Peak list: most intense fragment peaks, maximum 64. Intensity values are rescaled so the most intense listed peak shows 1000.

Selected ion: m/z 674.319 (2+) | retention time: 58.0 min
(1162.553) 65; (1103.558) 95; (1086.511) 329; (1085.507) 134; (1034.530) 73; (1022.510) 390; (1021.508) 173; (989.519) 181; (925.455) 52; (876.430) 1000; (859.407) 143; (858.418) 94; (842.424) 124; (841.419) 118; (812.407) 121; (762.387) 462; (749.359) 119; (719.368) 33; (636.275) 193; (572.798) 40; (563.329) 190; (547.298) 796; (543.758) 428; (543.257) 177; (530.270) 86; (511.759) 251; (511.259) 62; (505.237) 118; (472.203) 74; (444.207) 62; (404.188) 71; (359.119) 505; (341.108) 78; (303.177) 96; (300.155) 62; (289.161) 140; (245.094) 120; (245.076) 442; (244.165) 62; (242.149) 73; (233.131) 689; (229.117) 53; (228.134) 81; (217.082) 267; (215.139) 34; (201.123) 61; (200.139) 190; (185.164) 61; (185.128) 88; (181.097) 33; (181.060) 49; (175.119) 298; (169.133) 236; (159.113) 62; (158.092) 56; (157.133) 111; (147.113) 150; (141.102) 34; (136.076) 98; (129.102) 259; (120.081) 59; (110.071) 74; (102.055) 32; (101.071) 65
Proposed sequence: DENINSQPFQR
ID confidence: 99%
Runners-up: nothing close
Formula: C56H86N18O21 | Calculated mass: 1346.6215 Da | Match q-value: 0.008 | Observed mass: 1346.623 Da | Peptide ends: one end was not made by the enzyme
Annotation: y1 (175.119), y2 (303.177), y4 (547.298), y6 (762.387), y7 (876.430), y8 (989.519), y9 (1103.558), b2 (245.076), b3 (359.119), b4 (472.203), y1-NH3 (158.092), y4-NH3 (530.270), y7-H2O (858.418), y7-NH3 (859.407), b3-H2O (341.108), a2 (217.082), a4 (444.207), int NI-CO (200.139), int NI (228.134), Imm-Q (101.071), Imm-E (102.055), Imm-F (120.081)

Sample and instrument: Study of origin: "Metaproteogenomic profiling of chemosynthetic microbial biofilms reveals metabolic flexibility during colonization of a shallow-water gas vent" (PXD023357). Experimental condition: organism: microbial mat metagenome (Epsilon- and Gammaproteobacteria); material: filamentous microbial biofilm; setting: shallow-water marine gas vent, about 3 m depth; extract: total protein, Laemmli buffer and urea, in-gel trypsin digest; method: label-free nanoLC-MS/MS, C18, Q Exactive HF, data-dependent acquisition. Peptides were generated by digestion with trypsin.